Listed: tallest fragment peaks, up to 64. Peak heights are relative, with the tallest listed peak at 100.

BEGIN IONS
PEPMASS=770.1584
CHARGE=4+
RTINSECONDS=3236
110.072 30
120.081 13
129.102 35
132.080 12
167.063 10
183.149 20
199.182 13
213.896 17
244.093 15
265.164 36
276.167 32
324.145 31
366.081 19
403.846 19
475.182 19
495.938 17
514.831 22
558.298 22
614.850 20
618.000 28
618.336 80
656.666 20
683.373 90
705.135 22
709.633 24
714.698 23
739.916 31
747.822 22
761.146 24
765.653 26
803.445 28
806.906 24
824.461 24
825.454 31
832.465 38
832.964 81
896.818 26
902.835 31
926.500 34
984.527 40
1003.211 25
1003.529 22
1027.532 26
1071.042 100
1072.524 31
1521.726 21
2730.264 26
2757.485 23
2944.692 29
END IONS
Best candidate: AGDQ(+0.98)PLKIISSDSTGQLHLLMVNETRPR - 0.85; else AGDQPLKIISSDSTGQLHLLMVNETRPR isolated at M+1 - 0.05
PTMs: deamidation on Q4; Precursor mass error: +2.3 ppm; Matched intensity: 36%; Protein match: Diphthine methyltransferase (DPH7, Q9BTV6); Residues: 157-184; Organism: Homo sapiens; Precursor neutral mass: 3076.604 Da
Peak labels under the best match:
1071.042	y19++
683.373	y11++
832.465	y14++
265.164	y4++
926.500	y16++
739.916	y12++
110.072	imm. H
618.000	y16+++
765.653	precursor-H2O++++
1027.532	y18++
824.461	b8+
558.298	y9++
614.850	y10++
244.093	b3+

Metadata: Derived from Homo sapiens. Protease for the digest: trypsin. Frag. method: HCD.